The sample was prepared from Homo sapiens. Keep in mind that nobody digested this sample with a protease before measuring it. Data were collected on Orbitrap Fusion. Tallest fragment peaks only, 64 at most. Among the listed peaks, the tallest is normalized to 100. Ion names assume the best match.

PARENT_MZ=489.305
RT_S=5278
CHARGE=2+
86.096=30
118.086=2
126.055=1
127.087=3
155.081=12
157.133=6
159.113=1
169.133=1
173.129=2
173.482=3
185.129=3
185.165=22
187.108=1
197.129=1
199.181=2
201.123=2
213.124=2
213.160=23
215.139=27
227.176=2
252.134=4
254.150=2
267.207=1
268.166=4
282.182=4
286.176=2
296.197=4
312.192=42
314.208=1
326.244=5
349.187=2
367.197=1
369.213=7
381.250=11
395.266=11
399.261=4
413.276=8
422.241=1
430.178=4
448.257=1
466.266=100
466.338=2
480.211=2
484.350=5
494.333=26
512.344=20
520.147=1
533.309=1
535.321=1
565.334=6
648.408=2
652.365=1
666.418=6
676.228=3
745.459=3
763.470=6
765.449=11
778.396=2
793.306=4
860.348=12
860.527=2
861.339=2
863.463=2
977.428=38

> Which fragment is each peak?
86.096	Imm-L/I
118.086	y1
127.087	internal PG-CO
155.081	internal PG
159.113	internal SV-CO
173.129	internal LS-CO
185.165	a2
187.108	internal SV
197.129	y2-H2O
199.181	internal LL-CO
201.123	internal LS
213.160	b2
215.139	y2
227.176	internal LL
252.134	internal PGP
254.150	internal VPG
296.197	internal LLS-H2O
312.192	y3
314.208	internal LLS
326.244	b3
349.187	internal PGPP
369.213	y4
395.266	b4-H2O
413.276	b4
466.266	y5
484.350	a5
494.333	b5-H2O
512.344	b5
565.334	y6
648.408	b7-H2O
652.365	y7
666.418	b7
745.459	b8-H2O
763.470	b8
765.449	y8
860.527	b9

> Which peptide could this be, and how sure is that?
VLLSVPGPPV
Reliability: 0.99

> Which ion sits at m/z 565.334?
m/z 565.334 represents y6, namely the last 6 residues (VPGPPV), charge 1+.

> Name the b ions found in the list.
b2, b3, b4, b5, b7, b8 and b9.

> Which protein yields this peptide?
Fibroblast growth factor receptor 4 (FGFR4, P22455), residues 10 to 19.